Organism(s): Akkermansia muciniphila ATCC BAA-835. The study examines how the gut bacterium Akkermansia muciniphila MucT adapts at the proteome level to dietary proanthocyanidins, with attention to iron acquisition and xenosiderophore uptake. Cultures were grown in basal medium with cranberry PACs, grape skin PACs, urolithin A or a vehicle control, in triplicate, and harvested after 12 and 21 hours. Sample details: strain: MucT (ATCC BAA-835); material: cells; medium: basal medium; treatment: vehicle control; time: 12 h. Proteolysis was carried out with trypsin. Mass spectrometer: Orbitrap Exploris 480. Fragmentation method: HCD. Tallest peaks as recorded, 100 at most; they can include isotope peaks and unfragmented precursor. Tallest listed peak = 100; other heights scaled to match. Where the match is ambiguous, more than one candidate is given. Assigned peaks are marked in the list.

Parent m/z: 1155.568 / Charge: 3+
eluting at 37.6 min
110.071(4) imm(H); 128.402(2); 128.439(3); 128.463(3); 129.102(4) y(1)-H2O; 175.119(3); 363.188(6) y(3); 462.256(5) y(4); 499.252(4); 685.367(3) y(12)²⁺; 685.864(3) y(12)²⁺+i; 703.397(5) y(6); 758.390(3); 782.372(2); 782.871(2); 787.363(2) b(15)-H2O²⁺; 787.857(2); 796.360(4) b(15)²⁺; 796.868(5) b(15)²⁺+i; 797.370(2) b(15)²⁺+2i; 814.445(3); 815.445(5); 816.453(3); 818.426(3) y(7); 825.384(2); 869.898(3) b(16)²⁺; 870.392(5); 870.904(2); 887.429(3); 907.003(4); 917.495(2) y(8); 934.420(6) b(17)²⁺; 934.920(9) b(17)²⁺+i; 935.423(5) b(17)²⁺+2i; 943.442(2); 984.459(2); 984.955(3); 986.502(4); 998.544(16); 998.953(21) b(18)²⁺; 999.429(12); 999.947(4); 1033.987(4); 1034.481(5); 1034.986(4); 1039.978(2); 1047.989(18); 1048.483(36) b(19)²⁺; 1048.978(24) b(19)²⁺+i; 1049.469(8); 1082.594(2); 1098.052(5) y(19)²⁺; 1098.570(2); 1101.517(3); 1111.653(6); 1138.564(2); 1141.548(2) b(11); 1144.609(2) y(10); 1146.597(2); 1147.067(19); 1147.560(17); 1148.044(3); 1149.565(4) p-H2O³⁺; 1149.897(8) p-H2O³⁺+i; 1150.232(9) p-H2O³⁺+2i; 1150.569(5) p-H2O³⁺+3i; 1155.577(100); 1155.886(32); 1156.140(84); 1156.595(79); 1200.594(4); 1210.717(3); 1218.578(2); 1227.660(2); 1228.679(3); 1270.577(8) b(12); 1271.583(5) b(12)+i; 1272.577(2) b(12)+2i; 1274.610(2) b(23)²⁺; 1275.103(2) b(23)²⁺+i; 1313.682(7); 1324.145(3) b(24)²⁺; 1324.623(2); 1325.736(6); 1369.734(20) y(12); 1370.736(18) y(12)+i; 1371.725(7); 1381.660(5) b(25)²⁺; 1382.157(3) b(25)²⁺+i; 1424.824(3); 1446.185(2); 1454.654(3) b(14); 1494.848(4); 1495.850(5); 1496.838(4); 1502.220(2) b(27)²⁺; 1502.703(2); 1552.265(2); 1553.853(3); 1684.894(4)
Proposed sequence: TLSSGRASYSMEPSHFEQ[Deamidated]VPQNLVDQIVSEK
Chance of being right: 0.95
Competing matches: nothing close
Modifications: deamidation on Q18
Elemental formula: C149H234N40O53S
Calculated mass: 3463.6566 Da
Matched intensity: 32%
Backbone bonds with an ion: 14 of 30
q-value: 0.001
Neutral mass: 3463.682 Da